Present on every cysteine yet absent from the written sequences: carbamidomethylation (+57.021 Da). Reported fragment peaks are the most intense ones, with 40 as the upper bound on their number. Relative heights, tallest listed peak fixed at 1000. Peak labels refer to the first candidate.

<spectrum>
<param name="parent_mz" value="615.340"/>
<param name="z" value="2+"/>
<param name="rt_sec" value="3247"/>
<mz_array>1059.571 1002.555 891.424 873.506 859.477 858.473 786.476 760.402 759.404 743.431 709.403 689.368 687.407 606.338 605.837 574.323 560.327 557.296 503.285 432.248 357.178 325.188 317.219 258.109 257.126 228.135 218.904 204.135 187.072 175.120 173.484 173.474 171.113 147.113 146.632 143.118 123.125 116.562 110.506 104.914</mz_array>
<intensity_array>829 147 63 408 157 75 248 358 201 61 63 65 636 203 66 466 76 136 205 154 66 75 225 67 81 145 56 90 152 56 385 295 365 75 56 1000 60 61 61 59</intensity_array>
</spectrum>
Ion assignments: 147.11 [y1 +K], 204.14 [y2 +G], 317.22 [y3 +L], 432.25 [y4 +D], 503.29 [y5 +A], 574.32 [y6 +A], 687.41 [y7 +I], 786.48 [y8 +V], 873.51 [y9 +S], 1002.56 [y10 +E], 1059.57 [y11 +G], 171.11 [b2 +AV], 228.14 [b3 +G], 357.18 [b4 +E], 557.30 [y6-NH3], 143.12 [a2], 606.34 [precursor-H2O++], 187.07 [internal GE], 258.11 [internal AAD]
Peptide: AVGESVIAADLGK (prob. 0.99)
Mods: none
Elemental formula: C53H92N14O19
Calculated mass: 1228.6663 Da
Matched intensity: 70%
Bond coverage: 11 of 12
From protein: ThiH protein, putative (DVU_1765, Q72B71)
Location: 427-439
Neutral mass: 1228.665 Da
Order not fixed by the main ion series: A1-V2

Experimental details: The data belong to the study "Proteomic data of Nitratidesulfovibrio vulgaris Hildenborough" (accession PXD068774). Sample organism: Nitratidesulfovibrio vulgaris str. Hildenborough. Cell pellets freeze-thaw lysed, deoxycholate, DTT/IAA, in-solution trypsin digestion, BSA spike, C18 ziptip desalting; nanoLC C18 120-min gradient, Orbitrap Fusion positive mode, CID MS2 in ion trap, label-free. Conditions of this sample: strain: Hildenborough DSM 644; material: whole cell pellet; treatment: no sulfamethoxazole; dose: 0 µM; medium: hydrogen, acetate, sulfate; time: day 31, late stationary phase; extract: tryptic digest of crude extract. The peptides result from digestion with trypsin. Acquired on Orbitrap Fusion with HCD.